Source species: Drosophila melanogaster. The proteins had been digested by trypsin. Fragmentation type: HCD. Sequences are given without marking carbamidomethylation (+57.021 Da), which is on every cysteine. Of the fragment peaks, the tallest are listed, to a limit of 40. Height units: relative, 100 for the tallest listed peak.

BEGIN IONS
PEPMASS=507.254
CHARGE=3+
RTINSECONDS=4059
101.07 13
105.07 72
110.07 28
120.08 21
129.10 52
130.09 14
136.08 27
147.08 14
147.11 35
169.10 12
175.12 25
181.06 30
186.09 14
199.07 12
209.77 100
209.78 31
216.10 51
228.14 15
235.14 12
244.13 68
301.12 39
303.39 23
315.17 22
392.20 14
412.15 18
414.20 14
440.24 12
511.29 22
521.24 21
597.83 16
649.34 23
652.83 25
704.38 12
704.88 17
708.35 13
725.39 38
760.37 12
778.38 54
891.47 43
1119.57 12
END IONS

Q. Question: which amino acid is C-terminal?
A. Lysine, symbol K.

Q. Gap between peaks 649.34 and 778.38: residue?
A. The spacing comes out at 129.04. That corresponds to glutamate (E), residue mass 129.04.

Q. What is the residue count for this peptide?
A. 13 residues in total.

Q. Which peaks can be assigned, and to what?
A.
101.07	imm(Q)
129.10	y1-H2O
130.09	y1-NH3
147.11	y1
199.07	b2-NH3
216.10	b2
301.12	internal-AND
392.20	y3
414.20	internal-ANDL
521.24	y4
649.34	y5
652.83	y11^2
708.35	y12-NH3^2
760.37	y6-H2O
778.38	y6
891.47	y7
1119.57	y9

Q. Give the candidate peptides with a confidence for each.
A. SQANDLIEKENMK (99%)

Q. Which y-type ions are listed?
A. y1, y3, y4, y5, y6, y7, y9 and y11.

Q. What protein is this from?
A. Phosphatidylglycerophosphatase and protein-tyrosine phosphatase 1 (PTPMT1, Q86BN8), residues 48 to 60.